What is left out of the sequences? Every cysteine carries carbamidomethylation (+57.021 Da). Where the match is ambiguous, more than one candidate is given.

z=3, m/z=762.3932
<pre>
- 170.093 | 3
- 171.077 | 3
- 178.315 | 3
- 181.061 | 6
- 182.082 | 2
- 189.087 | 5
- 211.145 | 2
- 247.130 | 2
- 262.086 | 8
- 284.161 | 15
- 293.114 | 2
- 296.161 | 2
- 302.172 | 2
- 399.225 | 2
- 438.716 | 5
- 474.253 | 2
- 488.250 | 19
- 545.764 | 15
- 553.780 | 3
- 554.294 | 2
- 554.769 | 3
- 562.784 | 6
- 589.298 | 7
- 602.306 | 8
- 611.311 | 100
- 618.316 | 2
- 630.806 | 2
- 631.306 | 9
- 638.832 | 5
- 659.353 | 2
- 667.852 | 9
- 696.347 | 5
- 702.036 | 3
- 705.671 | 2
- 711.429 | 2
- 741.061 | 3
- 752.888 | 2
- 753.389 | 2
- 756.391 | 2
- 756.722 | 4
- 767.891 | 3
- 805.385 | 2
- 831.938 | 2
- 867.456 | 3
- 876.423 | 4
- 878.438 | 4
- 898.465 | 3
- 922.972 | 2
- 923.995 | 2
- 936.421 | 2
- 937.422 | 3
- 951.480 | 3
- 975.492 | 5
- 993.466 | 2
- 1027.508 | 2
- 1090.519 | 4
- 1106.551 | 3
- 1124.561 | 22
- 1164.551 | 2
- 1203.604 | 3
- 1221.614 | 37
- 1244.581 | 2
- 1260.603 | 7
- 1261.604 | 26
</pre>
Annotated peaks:
667.852 b11++
756.722 precursor-NH3+++
767.891 b13++
741.061 precursor-CH4SO+++
951.480 y8
867.456 b15++
923.995 b16++
293.114 y2-H2O
831.938 b14++
618.316 b10++
756.391 precursor-H2O+++
182.082 y1
711.429 b6
Assignment: SRKNPKFM[+15.9949]ETVAEKALQEY 90%
Mods: oxidation on M8
Molecular formula: C100H161N27O32S
Precursor error: +2.4 ppm
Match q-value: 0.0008
Species: Homo sapiens
Specificity: one end was not made by the enzyme

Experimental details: organism=Homo sapiens. Recorded for this sample: method: Orbitrap Fusion Lumos, chymotrypsin digest, EThcD. Proteins were cut into peptides with chymotrypsin. How were the ions fragmented? By HCD.